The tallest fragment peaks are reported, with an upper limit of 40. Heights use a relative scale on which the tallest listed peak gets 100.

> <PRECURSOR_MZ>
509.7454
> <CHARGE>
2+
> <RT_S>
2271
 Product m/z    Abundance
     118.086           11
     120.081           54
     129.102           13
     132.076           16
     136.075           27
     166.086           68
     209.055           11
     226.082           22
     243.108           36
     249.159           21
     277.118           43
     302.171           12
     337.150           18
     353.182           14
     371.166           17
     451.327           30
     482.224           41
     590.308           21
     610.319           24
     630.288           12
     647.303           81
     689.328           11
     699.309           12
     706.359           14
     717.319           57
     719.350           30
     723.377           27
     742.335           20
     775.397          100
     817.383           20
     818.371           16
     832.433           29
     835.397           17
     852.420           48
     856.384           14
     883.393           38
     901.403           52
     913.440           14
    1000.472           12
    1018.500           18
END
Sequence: YLTHDSPSV - confident, 99%
PTMs: none
Formula: C45H67N11O16
Monoisotopic mass: 1017.4767 Da
Mass error: -0.5 ppm
Share of listed intensity explained: 24%
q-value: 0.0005
Source protein: U1 small nuclear ribonucleoprotein C (SNRPC, P09234)
Organism: Homo sapiens
Measured neutral mass: 1017.476 Da
Order not shown by the fragments: Y1-L2, T3-D5, P7-S8
Peak assignments:
ion	m/z
y1	118.086
imm. Y	136.075
a2	249.159
y3	302.171
b5	630.288
a6	689.328
b6-H2O	699.309
b6	717.319
y7	742.335
b8-H2O	883.393
b8	901.403
Probably co-isolated: NQKPPSAEF (2+, m/z 509.25): y1 166.086, b2 243.108, y6 647.303, b7 723.377, y7 775.397, b8 852.420

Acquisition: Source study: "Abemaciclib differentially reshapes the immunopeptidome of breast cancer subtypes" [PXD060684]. The sample was sourced from Homo sapiens. Sample conditions: strain: CAMA-1; material: cell line; health: breast adenocarcinoma (HR+); treatment: abemaciclib. The peptides were not produced by a protease digestion step. Data acquired on LTQ FT.